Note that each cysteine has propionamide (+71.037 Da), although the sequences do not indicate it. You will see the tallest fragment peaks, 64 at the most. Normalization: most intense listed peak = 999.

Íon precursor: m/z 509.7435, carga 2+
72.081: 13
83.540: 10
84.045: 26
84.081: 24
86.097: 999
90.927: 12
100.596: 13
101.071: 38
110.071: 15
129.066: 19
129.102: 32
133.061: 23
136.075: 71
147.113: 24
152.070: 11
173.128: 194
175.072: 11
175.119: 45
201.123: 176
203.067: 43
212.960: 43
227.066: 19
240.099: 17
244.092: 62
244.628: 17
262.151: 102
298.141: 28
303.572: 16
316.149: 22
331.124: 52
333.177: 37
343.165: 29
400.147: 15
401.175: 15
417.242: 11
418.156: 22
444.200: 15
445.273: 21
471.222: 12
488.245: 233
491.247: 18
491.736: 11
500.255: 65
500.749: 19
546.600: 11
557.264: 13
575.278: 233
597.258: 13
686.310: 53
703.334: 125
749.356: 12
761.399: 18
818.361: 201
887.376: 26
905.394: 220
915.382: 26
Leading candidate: ISDQSPESR
Estimated probability: 99%
PTMs: none
Elemental formula: C40H67N13O18
Mass error: -0.3 ppm
Backbone bonds with an ion: 7 of 8
Protein's organism: Bos taurus
Precursor neutral mass: 1017.472 Da
Labelled peaks: immonium E-H2O (84.05); immonium L/I (86.10); immonium Q (101.07); a2 (173.13); internal SD-CO (175.07); y1 (175.12); b2 (201.12); internal SD (203.07); internal DQ (244.09); y4++ (244.63); y2 (262.15); b3-H2O (298.14); b3 (316.15); internal SDQ (331.12); y6-H2O++ (343.17); y7-NH3++ (401.18); internal SDQS (418.16); y8-H2O++ (444.20); y4-NH3 (471.22); y4 (488.25); y5-H2O (557.26); y5 (575.28); y6-NH3 (686.31); y6 (703.33); y7 (818.36); y8-H2O (887.38); y8 (905.39)

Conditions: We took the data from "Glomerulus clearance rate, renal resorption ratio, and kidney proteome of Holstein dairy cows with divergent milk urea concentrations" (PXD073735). Origin (species): Bos taurus. The study asks why Holstein dairy cows with high milk urea concentrations have lower renal clearance of urea, uric acid and creatinine. It compares renal clearance and the kidney cortex and medulla proteome of 9 high-milk-urea cows with 9 low-milk-urea cows kept on the same diet. Digestion enzyme: trypsin. Instrument of acquisition: Q Exactive HF.